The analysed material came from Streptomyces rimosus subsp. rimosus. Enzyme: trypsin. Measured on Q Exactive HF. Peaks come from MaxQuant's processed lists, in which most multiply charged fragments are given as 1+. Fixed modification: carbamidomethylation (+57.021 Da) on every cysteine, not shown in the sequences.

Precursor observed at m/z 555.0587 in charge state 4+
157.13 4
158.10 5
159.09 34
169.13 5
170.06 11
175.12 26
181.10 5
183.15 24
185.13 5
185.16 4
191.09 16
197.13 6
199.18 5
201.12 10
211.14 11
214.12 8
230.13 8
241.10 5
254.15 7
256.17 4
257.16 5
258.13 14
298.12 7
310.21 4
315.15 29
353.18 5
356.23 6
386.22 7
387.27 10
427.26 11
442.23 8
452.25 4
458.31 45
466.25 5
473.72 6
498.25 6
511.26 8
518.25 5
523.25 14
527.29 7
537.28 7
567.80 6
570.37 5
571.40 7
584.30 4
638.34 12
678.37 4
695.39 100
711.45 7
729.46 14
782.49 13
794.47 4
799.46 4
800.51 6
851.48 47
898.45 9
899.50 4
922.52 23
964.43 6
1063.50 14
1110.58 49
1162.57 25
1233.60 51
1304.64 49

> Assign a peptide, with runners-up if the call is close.
#1 YEAHQHPTVVAAIAGTLALVR (confidence 99%)

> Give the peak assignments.
175.12  y1
256.17  internal AAI
257.16  y2-17
356.23  y7-18^2+
387.27  y3
458.31  y4
473.72  b8-18^2+
523.25  b9-18^2+
571.40  y5
711.45  y7-18
729.46  y7
782.49  y8-18
800.51  y8
964.43  b8
1063.50  b9
1162.57  b10
1233.60  b11
1304.64  b12

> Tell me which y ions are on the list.
y1, y3, y4, y5, y7 and y8.

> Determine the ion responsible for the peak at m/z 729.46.
The ion y7 gives the peak at m/z 729.46; it corresponds to the last 7 residues (GTLALVR), charge 1+.

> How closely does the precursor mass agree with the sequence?
The calculated m/z equals 555.0589; accordingly, the error equals -0.4 ppm.